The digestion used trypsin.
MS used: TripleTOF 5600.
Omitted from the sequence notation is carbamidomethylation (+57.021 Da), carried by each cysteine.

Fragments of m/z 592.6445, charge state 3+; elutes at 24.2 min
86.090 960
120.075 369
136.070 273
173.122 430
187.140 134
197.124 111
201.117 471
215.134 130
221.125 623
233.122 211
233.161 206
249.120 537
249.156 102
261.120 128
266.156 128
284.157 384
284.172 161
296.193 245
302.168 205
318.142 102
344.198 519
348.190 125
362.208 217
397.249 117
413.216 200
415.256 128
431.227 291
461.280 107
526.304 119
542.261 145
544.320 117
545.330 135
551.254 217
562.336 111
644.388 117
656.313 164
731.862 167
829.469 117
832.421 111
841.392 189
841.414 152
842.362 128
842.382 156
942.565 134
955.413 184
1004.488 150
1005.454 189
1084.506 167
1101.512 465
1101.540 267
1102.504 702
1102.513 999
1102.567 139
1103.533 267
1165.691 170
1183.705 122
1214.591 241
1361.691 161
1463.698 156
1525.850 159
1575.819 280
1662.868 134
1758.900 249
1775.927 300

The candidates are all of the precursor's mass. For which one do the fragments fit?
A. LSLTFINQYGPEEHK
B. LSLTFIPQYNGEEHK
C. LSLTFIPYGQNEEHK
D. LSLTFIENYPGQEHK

C, peptide LSLTFIPYGQNEEHK.

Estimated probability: 99%
Marked peaks: y9 1101.512, y13 1575.819, b3-H2O 296.193, y10 1214.591, y9^2 551.254, y3 413.216, y7 841.392, y12^2 731.862, y5 656.313, y2 284.172, y4 542.261, b4 415.256, b4-H2O 397.249, b5-H2O 544.320, b5 562.336